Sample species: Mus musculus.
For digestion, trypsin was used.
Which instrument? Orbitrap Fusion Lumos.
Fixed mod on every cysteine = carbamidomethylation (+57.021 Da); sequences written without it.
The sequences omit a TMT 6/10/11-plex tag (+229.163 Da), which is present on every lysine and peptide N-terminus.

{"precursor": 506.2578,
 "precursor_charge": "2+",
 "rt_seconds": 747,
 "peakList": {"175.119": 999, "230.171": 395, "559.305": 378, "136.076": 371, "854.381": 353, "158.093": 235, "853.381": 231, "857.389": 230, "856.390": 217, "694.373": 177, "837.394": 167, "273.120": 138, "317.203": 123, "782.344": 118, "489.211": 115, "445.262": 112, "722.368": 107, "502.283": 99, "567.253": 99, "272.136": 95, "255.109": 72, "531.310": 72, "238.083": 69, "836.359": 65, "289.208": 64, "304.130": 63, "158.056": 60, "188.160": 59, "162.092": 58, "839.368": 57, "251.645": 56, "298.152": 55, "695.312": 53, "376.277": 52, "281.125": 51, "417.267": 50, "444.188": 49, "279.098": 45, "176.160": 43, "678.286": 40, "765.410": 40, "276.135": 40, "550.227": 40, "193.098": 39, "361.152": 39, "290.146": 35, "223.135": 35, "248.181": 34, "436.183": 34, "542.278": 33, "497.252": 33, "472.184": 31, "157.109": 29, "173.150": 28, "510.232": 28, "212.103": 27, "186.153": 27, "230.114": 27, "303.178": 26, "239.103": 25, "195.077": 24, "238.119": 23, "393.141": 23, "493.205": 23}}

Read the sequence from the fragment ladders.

The 2+ precursor ion, m/z 506.2578, has neutral mass 1010.501 Da.

Start at 19.018 (water plus a proton) and follow the y series from the C-terminus:
y1 175.119: +156.101 = R
y2 290.146: +115.027 = D
y4 510.232: +220.086 = possibly G + Y
y5 567.253: +57.021 = G
y6 695.312: +128.059 = Q
Whole peptide (MH+) minus the last y ion: 316.20 = S with the terminal +229.16

The b-ion series, read from the N-terminus, with a start of 1.007 (one proton):
b1 317.203: +316.196 = S with the terminal +229.16
b2 445.262: +128.059 = Q
b3 502.283: +57.021 = G
b4 559.305: +57.022 = G
b5 722.368: +163.063 = Y
b6 837.394: +115.026 = D
End of the b ladder to MH+ - H2O: 156.10 = R

SQGGYDR, calculated mass 1010.498 Da, is the peptide that was matched.

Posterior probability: 99%
What each peak is: 175.12: y1 | 290.15: y2 | 510.23: y4 | 567.25: y5 | 695.31: y6 | 317.20: b1 | 445.26: b2 | 502.28: b3 | 559.31: b4 | 722.37: b5 | 837.39: b6 | 157.11: y1-H2O | 158.09: y1-NH3 | 272.14: y2-H2O | 273.12: y2-NH3 | 436.18: y3-NH3 | 493.21: y4-NH3 | 550.23: y5-NH3 | 678.29: y6-NH3 | 542.28: b4-NH3 | 289.21: a1 | 417.27: a2 | 531.31: a4 | 694.37: a5 | 497.25: precursor-H2O++ | 279.10: int YD | 393.14: int GGYD | 136.08: Imm-Y | 230.17: cleaved tag